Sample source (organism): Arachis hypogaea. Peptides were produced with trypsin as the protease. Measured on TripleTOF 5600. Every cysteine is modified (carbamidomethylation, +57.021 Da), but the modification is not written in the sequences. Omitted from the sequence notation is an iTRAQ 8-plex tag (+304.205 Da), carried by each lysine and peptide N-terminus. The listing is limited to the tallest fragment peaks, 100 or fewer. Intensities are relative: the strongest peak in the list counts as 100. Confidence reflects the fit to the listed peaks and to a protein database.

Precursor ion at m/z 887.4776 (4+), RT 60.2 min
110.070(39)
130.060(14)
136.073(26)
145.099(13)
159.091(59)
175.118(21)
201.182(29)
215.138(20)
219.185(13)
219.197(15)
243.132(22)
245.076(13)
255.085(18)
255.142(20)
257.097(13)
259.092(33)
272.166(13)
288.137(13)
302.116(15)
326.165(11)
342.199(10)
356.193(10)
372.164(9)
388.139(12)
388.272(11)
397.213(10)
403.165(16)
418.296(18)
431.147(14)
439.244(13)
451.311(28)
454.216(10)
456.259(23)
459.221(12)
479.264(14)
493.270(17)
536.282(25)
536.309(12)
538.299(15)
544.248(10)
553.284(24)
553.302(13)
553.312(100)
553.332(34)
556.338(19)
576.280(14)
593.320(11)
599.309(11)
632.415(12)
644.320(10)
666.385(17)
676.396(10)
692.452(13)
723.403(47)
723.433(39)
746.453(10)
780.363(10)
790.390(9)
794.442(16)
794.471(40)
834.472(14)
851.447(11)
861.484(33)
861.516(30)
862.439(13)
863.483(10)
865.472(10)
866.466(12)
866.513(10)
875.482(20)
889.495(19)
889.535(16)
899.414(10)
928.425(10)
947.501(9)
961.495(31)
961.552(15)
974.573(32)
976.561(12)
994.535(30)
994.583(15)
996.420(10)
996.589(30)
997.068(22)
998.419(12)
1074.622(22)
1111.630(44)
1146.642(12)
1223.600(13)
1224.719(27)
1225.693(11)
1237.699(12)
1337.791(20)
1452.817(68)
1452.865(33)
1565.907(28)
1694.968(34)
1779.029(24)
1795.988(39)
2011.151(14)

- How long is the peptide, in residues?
  Residue count: 29.

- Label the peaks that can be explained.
  110.070 (immonium H), 159.091 (immonium W), 175.118 (y(1)), 215.138 (int. TL), 243.132 (int. LE), 245.076 (int. DE), 255.142 (y(2)-NH3), 272.166 (y(2)), 342.199 (int. ILD), 456.259 (y(4)), 536.282 (y(5)-NH3), 553.312 (y(5)), 632.415 (b(3)), 666.385 (y(6)), 723.403 (y(7)), 746.453 (b(4)), 794.442 (y(8)), 861.484 (b(5)), 865.472 (y(9)), 889.495 (b(13)-H2O++), 974.573 (b(6)), 994.535 (y(10)), 996.589 (b(15)-H2O++), 997.068 (b(15)-NH3++), 1111.630 (b(7)), 1224.719 (b(8)), 1337.791 (b(9)), 1452.817 (b(10)), 1565.907 (b(11)), 1694.968 (b(12)), 1795.988 (b(13))

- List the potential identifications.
  TLLNDLHILDLETLTWDEIEAAGLPPSPR (prob. 0.98)

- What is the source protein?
  ACB domain-containing protein (Ahy_A09g044692, A0A445BKI9), residues 321 to 349 (shared; other genes: 1).

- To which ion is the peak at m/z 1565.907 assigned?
  It is b(11) at m/z 1565.907: the first 11 residues (TLLNDLHILDL), charge 1+.